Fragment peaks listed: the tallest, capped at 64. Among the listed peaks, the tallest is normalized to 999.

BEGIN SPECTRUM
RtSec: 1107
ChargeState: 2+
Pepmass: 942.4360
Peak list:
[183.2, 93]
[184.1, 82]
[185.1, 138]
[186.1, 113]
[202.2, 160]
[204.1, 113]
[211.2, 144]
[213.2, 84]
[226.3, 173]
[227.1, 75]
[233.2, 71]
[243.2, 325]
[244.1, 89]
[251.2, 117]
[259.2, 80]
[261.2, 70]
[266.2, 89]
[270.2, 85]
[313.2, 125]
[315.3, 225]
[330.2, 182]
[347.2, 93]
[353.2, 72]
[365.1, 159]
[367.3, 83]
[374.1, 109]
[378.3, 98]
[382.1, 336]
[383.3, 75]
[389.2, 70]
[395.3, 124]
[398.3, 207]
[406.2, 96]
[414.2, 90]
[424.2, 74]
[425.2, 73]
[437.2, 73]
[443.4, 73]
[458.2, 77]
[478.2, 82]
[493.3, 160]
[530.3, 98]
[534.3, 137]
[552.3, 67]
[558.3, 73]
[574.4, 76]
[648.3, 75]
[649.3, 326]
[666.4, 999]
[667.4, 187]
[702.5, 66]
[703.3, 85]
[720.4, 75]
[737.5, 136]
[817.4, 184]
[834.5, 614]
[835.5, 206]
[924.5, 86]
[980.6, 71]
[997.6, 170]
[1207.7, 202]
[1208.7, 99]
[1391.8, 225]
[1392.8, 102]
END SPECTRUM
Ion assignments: 233.2 [b2-H2O]; 243.2 [y2-H2O]; 251.2 [b2]; 261.2 [y2]; 347.2 [b3-H2O]; 365.1 [b3]; 398.3 [y3]; 493.3 [b4]; 552.3 [y5-NH3]; 649.3 [a6 or y6-NH3]; 666.4 [y6]; 667.4 [y6 iso1]; 720.4 [y7-NH3]; 737.5 [y7]; 817.4 [y8-NH3 or y15^2]; 834.5 [y8]; 835.5 [y8 iso1]; 980.6 [y9-NH3]; 997.6 [y9]; 1207.7 [y11]; 1208.7 [y11 iso1]; 1391.8 [y13]; 1392.8 [y13 iso1]
ID: YSNQPSPLYPAPGNHQN
Confidence in the match: 99%
PTMs: none; Monoisotopic mass: 1882.8598 Da; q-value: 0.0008; Neutral mass: 1882.857 Da; Order taken from the database: Y1-S2, P5-S6, P7-L8, P12-N14, Q16-N17

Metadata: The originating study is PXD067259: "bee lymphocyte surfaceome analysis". organism=Apis mellifera. The study maps the cell surface proteome (surfaceome) of honey bee hemocytes to catalogue proteins that mediate immune cell interactions. Hemocytes were shaved with trypsin to release surface peptides, which were analysed by shotgun proteomics alongside transcriptomics. Experimental condition: material: hemocytes; extract: cell-surface tryptic shaving peptides. Protein digestion was performed with trypsin. The mass spectrometer used was Orbitrap Exploris 240, with HCD as the fragmentation method. Fragment masses are of low resolution, good to about 0.5 m/z.